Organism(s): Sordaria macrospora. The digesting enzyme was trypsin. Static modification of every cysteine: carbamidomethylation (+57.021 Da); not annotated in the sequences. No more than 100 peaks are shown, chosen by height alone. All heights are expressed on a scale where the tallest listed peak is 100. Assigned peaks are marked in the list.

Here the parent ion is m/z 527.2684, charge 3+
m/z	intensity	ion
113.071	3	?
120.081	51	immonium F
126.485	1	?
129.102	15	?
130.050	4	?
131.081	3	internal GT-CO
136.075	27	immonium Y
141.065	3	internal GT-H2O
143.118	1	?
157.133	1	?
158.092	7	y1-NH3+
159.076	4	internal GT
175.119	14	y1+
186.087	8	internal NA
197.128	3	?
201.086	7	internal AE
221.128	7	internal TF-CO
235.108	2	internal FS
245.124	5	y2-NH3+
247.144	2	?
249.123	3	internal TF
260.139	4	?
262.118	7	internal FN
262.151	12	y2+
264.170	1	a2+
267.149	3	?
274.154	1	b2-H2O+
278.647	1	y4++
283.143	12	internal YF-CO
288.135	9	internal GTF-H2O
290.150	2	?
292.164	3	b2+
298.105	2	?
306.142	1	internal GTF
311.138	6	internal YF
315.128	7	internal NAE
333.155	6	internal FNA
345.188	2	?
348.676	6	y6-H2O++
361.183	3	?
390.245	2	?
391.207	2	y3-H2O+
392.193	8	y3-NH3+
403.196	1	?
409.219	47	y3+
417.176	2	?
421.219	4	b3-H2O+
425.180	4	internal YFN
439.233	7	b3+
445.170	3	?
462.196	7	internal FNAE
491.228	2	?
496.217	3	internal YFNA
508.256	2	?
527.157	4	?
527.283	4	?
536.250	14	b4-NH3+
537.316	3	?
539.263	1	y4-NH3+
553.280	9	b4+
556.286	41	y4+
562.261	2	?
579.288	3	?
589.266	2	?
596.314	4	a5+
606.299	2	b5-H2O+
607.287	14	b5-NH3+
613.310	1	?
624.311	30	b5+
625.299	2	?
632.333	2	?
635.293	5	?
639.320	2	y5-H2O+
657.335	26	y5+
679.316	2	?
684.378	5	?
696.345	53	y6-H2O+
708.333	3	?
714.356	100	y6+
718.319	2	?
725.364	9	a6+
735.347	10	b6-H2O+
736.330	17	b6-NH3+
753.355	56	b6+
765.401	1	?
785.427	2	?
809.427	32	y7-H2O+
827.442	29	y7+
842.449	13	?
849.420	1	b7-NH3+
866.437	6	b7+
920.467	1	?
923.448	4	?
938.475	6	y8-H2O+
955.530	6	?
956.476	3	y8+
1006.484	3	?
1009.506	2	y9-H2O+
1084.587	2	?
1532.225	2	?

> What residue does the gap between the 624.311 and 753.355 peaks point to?
Difference 129.044, in line with glutamate (E) (residue mass 129.043).

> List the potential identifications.
KYFNAEIGTFFSR, confident

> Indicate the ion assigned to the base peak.
m/z 714.356 is y6+: the last 6 residues (GTFFSR), charge 1+.

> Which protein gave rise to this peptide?
Alanine--tRNA ligase (ALA1, A0A8S8ZG11), residues 481 to 493.

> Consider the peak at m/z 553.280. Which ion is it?
m/z 553.280 is b4+: the first 4 residues (KYFN), charge 1+.